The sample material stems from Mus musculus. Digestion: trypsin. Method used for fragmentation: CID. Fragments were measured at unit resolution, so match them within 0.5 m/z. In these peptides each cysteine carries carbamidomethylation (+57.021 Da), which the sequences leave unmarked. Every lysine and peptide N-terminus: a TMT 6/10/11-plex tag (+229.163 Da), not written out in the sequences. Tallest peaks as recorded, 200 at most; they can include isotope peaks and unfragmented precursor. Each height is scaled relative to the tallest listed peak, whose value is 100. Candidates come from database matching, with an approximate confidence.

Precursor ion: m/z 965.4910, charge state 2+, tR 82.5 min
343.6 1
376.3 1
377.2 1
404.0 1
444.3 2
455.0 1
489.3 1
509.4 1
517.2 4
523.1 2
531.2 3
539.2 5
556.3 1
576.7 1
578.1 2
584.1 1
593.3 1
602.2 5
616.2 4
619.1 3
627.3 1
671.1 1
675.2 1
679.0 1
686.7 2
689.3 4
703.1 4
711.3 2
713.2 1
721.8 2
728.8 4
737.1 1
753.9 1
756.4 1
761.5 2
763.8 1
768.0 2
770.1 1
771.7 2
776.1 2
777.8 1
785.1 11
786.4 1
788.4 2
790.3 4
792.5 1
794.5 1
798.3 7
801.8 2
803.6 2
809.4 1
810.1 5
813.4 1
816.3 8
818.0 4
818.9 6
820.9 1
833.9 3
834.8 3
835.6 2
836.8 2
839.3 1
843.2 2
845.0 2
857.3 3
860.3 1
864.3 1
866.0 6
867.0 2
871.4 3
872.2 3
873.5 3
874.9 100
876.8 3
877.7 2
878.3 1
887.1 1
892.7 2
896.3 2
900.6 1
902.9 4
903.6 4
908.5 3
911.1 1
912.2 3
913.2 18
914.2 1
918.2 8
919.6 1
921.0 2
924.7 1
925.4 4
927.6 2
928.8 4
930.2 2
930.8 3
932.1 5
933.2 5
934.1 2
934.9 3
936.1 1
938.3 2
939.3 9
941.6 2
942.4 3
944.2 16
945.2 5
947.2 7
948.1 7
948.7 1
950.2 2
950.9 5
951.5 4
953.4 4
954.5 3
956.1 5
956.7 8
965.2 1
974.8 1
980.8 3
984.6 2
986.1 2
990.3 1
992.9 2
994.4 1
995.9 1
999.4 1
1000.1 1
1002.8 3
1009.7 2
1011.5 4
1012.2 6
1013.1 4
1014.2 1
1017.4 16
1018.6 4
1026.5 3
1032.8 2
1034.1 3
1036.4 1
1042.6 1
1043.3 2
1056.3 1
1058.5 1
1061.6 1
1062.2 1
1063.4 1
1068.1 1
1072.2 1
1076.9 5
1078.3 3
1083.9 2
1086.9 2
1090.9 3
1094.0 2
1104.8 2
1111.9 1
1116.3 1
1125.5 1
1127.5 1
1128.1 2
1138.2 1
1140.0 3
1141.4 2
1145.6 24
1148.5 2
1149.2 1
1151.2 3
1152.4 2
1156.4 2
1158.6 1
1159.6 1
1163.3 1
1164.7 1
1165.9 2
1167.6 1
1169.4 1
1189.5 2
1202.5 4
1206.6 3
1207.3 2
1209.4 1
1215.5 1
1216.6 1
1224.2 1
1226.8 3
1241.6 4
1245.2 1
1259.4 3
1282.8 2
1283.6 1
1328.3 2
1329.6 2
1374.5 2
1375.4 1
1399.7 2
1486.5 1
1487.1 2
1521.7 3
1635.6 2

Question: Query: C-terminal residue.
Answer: Residue: tyrosine (Y).

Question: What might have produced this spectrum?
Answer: TISASTQVQGGDFNLY 0.99

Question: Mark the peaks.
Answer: {"444.3": "b2", "531.2": "b3", "602.2": "b4", "689.3": "b5", "785.1": "y7", "790.3": "b6", "913.2": "y8", "914.2": "y8 isotope", "918.2": "b7", "1012.2": "y9", "1013.1": "y9 isotope", "1017.4": "b8", "1145.6": "b9", "1202.5": "b10", "1259.4": "b11", "1521.7": "b13"}

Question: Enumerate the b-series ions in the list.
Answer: b2, b3, b4, b5, b6, b7, b8, b9, b10, b11 and b13.